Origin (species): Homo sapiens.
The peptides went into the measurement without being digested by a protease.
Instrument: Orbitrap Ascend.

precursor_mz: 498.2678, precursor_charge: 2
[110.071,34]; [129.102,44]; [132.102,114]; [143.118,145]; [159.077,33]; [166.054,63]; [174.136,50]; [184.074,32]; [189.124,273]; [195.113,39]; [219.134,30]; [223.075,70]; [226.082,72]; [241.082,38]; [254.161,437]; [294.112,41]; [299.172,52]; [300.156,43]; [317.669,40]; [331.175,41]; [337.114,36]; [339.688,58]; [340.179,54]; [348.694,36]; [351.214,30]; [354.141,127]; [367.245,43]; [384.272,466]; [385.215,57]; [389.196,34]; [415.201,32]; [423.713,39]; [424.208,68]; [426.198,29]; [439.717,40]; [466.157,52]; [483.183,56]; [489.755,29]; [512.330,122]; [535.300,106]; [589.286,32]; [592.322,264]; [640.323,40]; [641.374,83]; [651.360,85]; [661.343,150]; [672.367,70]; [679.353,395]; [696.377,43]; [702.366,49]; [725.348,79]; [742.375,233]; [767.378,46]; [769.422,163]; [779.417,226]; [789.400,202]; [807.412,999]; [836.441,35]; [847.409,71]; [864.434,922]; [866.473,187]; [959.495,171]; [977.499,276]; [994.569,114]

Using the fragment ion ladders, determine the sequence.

Precursor at m/z 498.2678 and 2+, hence neutral mass 994.521 Da.

The y ions, taken from the C-terminus, build up from water plus a proton (19.018):
y1 132.102: +113.084 = L/I
y2 189.124: +57.022 = G
y 742.375: +553.251 = residues left unassigned
From the last y ion to the intact peptide (MH+): 253.15 = maybe P + R; order not shown

Reading from the N-terminal end, the b series starts at a proton (1.007):
b2 254.161: +253.154 = maybe P + R; order not shown
b3 351.214: +97.053 = P
b5 535.300: +184.086 = maybe P + S; order not shown
b6 592.322: +57.022 = G
b7 679.353: +87.031 = S
b8 807.412: +128.059 = Q
b9 864.434: +57.022 = G
Interval from the last b ion to the full peptide (MH+ less H2O): 113.08 = L/I

These steps get as far as [253.154]P[184.086]GSQGL, leaving the gaps open. Read L as L or I.

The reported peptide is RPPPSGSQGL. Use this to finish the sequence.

Gap 253.154 -> RP (253.154)
Gap 184.086 -> PS (184.085)
The whole peptide comes to 994.520 Da, against 994.521 measured.

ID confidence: 99%
Peaks accounted for: 807.412 b8, 864.434 b9, 254.161 b2, 679.353 b7, 189.124 y2, 592.322 b6, 742.375 y8, 779.417 a8, 789.400 b8-H2O, 661.343 b7-H2O, 132.102 y1, 535.300 b5, 651.360 a7, 725.348 y8-NH3, 847.409 b9-NH3, 424.208 b9-NH3²⁺, 340.179 b7²⁺, 299.172 y3-H2O, 300.156 y3-NH3, 331.175 b7-H2O²⁺, 195.113 internal-PP, 423.713 b9-H2O²⁺, 836.441 a9, 351.214 b3, 489.755 precursor-NH3²⁺, 426.198 internal-PPSGS